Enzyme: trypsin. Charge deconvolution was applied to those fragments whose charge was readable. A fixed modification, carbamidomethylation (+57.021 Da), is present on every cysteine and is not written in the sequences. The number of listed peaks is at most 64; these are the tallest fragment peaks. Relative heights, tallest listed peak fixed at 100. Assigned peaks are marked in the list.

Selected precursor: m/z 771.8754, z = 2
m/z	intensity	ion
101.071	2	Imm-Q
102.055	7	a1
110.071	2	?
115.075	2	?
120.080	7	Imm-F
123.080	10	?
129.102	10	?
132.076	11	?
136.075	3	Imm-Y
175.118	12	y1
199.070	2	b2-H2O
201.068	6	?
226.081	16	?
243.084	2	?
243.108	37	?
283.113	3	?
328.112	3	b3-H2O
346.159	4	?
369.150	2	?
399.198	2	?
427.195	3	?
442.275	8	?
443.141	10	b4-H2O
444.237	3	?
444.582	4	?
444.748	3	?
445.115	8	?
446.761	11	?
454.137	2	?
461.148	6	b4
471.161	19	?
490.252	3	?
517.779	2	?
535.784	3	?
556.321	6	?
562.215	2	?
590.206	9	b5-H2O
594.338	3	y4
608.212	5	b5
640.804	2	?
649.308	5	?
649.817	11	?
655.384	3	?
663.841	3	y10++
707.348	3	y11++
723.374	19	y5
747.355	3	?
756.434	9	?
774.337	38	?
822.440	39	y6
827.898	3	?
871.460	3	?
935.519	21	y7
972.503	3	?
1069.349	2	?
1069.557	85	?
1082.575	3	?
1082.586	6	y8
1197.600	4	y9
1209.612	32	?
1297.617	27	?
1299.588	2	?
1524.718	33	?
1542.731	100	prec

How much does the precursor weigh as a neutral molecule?
1541.736 Da, obtained as 2 × (m/z − 1.00728).

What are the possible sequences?
ESEDFIVEQYKR
Est. probability: 99%

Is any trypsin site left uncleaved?
1, namely after K11.